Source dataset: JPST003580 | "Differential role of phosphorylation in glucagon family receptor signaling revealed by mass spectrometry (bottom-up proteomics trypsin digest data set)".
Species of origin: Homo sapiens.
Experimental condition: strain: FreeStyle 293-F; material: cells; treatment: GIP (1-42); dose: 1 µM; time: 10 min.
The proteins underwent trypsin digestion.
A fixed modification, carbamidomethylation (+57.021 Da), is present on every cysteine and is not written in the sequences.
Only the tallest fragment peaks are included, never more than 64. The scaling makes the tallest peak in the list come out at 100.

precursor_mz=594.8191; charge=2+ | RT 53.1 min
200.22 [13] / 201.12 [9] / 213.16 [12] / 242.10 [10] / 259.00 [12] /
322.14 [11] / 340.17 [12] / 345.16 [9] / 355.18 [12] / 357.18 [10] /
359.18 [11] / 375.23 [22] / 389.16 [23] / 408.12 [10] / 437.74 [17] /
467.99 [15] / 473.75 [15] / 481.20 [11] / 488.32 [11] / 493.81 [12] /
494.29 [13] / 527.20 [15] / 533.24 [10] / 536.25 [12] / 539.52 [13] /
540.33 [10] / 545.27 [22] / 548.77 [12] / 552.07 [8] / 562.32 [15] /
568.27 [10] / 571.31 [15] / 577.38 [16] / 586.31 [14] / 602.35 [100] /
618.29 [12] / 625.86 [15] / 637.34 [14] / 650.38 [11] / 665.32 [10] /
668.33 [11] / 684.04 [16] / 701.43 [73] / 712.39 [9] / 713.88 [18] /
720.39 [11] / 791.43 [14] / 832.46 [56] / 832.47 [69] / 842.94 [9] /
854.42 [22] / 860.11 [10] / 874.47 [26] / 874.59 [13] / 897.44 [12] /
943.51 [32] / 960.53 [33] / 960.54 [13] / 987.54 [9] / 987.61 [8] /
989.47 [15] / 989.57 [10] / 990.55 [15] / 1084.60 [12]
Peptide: DLQMVNISLR - firm, 99%
Elemental formula: C50H89N15O16S
Calculated monoisotopic mass: 1187.6332 Da
Precursor error: -8.1 ppm
Share of listed intensity explained: 34%
From protein: Prohibitin-2 (PHB2, Q99623)
Measured neutral mass: 1187.624 Da
Residues the ladder does not order: D1-L2, S8-R10
Peaks accounted for: 602.35: y5+, 701.43: y6+, 832.47: y7+, 960.53: y8+, 943.51: y8-NH3+, 375.23: y3+, 586.31: precursor-NH3++, 488.32: y4+, 359.18: int QMV, 357.18: b3+, 345.16: int MVN